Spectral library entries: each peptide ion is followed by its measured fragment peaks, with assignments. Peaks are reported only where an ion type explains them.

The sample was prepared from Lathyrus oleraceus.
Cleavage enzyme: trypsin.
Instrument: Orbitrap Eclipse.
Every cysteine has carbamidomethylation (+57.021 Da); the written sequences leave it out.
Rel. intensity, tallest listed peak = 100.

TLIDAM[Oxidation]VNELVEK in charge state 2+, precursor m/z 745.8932
<peaks>
  peak 129.102 I=4 y1-H2O
  peak 130.086 I=3 y1-NH3
  peak 147.113 I=6 y1
  peak 187.144 I=100 a2
  peak 199.181 I=4 int LI-CO
  peak 201.124 I=3 int ID-CO
  peak 215.139 I=45 b2
  peak 227.176 I=2 int LI
  peak 229.119 I=7 int ID
  peak 244.093 I=2 int NE
  peak 258.146 I=7 y2-H2O
  peak 276.156 I=9 y2
  peak 300.156 I=5 int IDA
  peak 328.224 I=3 b3
  peak 334.107 I=5 int DAM[Oxidation]
  peak 342.205 I=2 int LID
  peak 357.178 I=4 int NEL
  peak 375.225 I=8 y3
  peak 433.177 I=3 int DAM[Oxidation]V
  peak 443.252 I=4 b4
  peak 447.193 I=4 int IDAM[Oxidation]
  peak 456.247 I=5 int VNEL
  peak 488.309 I=9 y4
  peak 490.199 I=2 int M[Oxidation]VNE
  peak 492.774 I=2 y9-CH4SO 2+
  peak 496.277 I=2 b5-H2O
  peak 514.287 I=2 b5
  peak 524.773 I=3 y9 2+
  peak 599.344 I=3 y5-H2O
  peak 606.829 I=4 y11-CH4SO 2+
  peak 617.352 I=6 y5
  peak 638.829 I=5 y11 2+
  peak 731.396 I=22 y6
  peak 830.464 I=24 y7
  peak 913.499 I=10 y8-CH4SO
  peak 977.498 I=16 y8
  peak 984.536 I=12 y9-CH4SO
  peak 1048.534 I=21 y9
  peak 1099.564 I=29 y10-CH4SO
  peak 1145.554 I=3 y10-H2O
  peak 1163.562 I=49 y10
  peak 1212.648 I=16 y11-CH4SO
  peak 1276.646 I=20 y11
</peaks>
Confidence: 99%

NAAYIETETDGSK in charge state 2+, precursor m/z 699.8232
<peaks>
  peak 102.055 I=8 imm. E
  peak 129.102 I=15 y1-H2O
  peak 136.075 I=74 imm. Y
  peak 158.092 I=48 a2
  peak 169.061 I=15 b2-NH3
  peak 186.087 I=78 b2
  peak 240.098 I=22 b3-NH3
  peak 257.125 I=80 b3
  peak 291.167 I=24 y3
  peak 406.194 I=19 y4
  peak 420.188 I=19 b4
  peak 507.241 I=33 y5
  peak 636.283 I=18 y6
  peak 737.330 I=58 y7
  peak 848.367 I=36 y8-H2O
  peak 866.374 I=99 y8
  peak 961.446 I=15 y9-H2O
  peak 979.455 I=100 y9
  peak 1124.507 I=10 y10-H2O
  peak 1142.520 I=82 y10
  peak 1213.556 I=40 y11
</peaks>
Confidence: 99%

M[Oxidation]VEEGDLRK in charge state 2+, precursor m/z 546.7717
<peaks>
  peak 84.044 I=3 imm. E-H2O
  peak 84.081 I=4 imm. K-NH3
  peak 102.055 I=4 imm. E
  peak 129.102 I=3 y1-H2O
  peak 147.113 I=3 y1
  peak 183.113 I=6 b2-CH4SO
  peak 219.116 I=96 a2
  peak 241.082 I=2 int EE-H2O
  peak 247.111 I=24 b2
  peak 259.093 I=2 int EE
  peak 303.215 I=3 y2
  peak 312.156 I=7 b3-CH4SO
  peak 376.155 I=20 b3
  peak 414.715 I=9 y7-H2O 2+
  peak 416.299 I=52 y3
  peak 423.720 I=7 y7 2+
  peak 441.200 I=3 b4-CH4SO
  peak 473.255 I=4 y8 2+
  peak 505.195 I=2 b4
  peak 514.773 I=47 precursor-CH4SO 2+
  peak 531.326 I=4 y4
  peak 537.768 I=4 precursor-H2O 2+
  peak 588.347 I=30 y5
  peak 613.247 I=4 b6-CH4SO
  peak 677.245 I=2 b6
  peak 699.379 I=5 y6-H2O
  peak 717.390 I=44 y6
  peak 828.422 I=16 y7-H2O
  peak 829.405 I=2 y7-NH3
  peak 846.431 I=100 y7
  peak 945.500 I=12 y8
</peaks>
Confidence: 99%

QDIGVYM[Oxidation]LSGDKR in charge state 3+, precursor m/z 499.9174
<peaks>
  peak 136.075 I=67 imm. Y
  peak 175.118 I=28 y1
  peak 201.123 I=18 int LS
  peak 226.082 I=11 b2-H2O
  peak 227.066 I=24 b2-NH3
  peak 244.093 I=16 b2
  peak 281.650 I=9 y5 2+
  peak 303.214 I=100 y2
  peak 311.105 I=14 int YM[Oxidation]
  peak 320.161 I=13 int GVY
  peak 340.151 I=12 b3-NH3
  peak 379.712 I=13 y7-CH4SO 2+
  peak 396.188 I=10 b4-H2O
  peak 397.172 I=20 b4-NH3
  peak 411.711 I=20 y7 2+
  peak 461.242 I=26 y8-CH4SO 2+
  peak 475.262 I=30 y4
  peak 493.243 I=59 y8 2+
  peak 493.912 I=9 precursor-H2O 3+
  peak 495.257 I=32 b5-H2O
  peak 539.290 I=31 y10-CH4SO 2+
  peak 542.776 I=8 y9 2+
  peak 562.294 I=91 y5
  peak 571.287 I=50 y10 2+
  peak 627.829 I=13 y11 2+
  peak 658.322 I=36 b6-H2O
  peak 675.379 I=90 y6
  peak 676.326 I=8 b6
  peak 758.414 I=25 y7-CH4SO
  peak 805.356 I=14 b7-H2O
  peak 822.412 I=25 y7
  peak 921.476 I=18 y8-CH4SO
  peak 985.477 I=14 y8
</peaks>
Confidence: 99%